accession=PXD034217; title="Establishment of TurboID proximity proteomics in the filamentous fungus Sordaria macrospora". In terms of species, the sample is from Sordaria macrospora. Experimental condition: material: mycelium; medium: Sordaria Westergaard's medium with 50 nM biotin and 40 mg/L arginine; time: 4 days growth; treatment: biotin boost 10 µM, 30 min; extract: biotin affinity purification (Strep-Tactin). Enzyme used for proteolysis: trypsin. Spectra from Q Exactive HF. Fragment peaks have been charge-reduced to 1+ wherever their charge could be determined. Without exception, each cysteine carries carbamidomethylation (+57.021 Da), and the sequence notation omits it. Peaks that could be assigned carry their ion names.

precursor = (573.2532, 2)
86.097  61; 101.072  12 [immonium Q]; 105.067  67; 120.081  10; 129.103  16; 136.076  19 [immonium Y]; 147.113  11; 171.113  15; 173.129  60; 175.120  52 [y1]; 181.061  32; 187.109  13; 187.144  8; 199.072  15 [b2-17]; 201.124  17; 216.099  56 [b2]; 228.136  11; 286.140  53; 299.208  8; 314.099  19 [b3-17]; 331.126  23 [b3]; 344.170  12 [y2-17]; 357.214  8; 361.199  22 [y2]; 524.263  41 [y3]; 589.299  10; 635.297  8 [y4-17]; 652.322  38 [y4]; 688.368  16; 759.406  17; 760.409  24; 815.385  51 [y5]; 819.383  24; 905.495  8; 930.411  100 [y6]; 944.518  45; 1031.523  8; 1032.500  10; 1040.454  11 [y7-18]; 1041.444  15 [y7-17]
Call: SQDYQYWR [99%]
Elemental formula: C52H68N14O16 | Calculated monoisotopic mass: 1144.4938 Da | Error: -1.7 ppm | Explained intensity: 47% | Cleavages seen: 6 of 7 | Protein: ABC transporter domain-containing protein (SMACR_05099, A0A8S8ZWU8) | Residues: 488-495 | Observed mass: 1144.492 Da | Order not fixed by the main ion series: S1-Q2